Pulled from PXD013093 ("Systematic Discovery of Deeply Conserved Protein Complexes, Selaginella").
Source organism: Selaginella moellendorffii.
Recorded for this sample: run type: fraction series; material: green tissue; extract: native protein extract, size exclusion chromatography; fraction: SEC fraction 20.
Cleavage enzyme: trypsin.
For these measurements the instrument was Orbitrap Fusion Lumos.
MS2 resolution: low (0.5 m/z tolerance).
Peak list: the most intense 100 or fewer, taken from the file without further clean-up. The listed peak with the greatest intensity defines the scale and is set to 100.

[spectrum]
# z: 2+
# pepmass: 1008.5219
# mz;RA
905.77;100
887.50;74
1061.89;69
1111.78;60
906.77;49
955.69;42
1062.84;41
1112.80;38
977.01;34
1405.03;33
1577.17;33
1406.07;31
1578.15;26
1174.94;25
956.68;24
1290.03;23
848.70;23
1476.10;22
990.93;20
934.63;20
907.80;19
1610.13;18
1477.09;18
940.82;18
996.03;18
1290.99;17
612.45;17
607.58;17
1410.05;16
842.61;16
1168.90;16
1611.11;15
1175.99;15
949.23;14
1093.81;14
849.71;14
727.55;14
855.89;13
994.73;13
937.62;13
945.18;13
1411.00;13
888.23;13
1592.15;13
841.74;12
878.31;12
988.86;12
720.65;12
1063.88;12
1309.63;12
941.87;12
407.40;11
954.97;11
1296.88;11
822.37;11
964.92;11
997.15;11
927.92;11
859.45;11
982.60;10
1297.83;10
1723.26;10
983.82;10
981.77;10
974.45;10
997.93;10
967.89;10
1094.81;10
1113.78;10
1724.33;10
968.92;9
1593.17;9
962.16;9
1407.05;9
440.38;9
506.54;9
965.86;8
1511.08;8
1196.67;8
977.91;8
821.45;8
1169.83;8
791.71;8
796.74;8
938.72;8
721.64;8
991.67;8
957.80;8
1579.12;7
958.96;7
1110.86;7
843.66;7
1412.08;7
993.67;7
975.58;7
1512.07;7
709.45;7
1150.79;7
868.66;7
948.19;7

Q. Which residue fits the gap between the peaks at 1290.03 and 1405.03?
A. They sit 115.00 apart, and that matches aspartate (D) (residue mass 115.03).

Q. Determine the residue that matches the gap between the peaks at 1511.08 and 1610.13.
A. The step is 99.05; valine (V) has residue mass 99.07 and matches it.

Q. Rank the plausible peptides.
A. AGDPVTADDLGVGGALTVLM(ox)K
Confidence: very strong

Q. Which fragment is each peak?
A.
- 407.40: y3 +LM(ox)K
- 506.54: y4 +V
- 607.58: y5 +T
- 720.65: y6 +L
- 791.71: y7 +A
- 848.70: y8 +G
- 905.77: y9 +G
- 1061.89: y11 +GV
- 1174.94: y12 +L
- 1290.03: y13 +D
- 1405.03: y14 +D
- 1476.10: y15 +A
- 1577.17: y16 +T
- 440.38: b5
- 612.45: b7 +TA
- 727.55: b8 +D
- 842.61: b9 +D
- 955.69: b10 +L
- 1111.78: b12 +GV
- 1168.90: b13 +G
- 1296.88: b15 +GA
- 1410.05: b16 +L
- 1511.08: b17 +T
- 1610.13: b18 +V
- 1723.26: b19 +L
- 709.45: b8-18
- 937.62: b10-18
- 994.73: b11-18
- 1093.81: b12-18
- 1150.79: b13-18
- 1592.15: b18-18
- 843.66: b9 13C
- 849.71: y8 13C
- 906.77: y9 13C
- 938.72: b10-18 13C
- 956.68: b10 13C
- 1062.84: y11 13C
- 1094.81: b12-18 13C
- 1112.80: b12 13C
- 1169.83: b13 13C
- 1175.99: y12 13C
- 1290.99: y13 13C
- 1297.83: b15 13C
- 1406.07: y14 13C
- 1411.00: b16 13C
- 1477.09: y15 13C
- 1512.07: b17 13C
- 1578.15: y16 13C
- 1593.17: b18-18 13C
- 1611.11: b18 13C
- 1724.33: b19 13C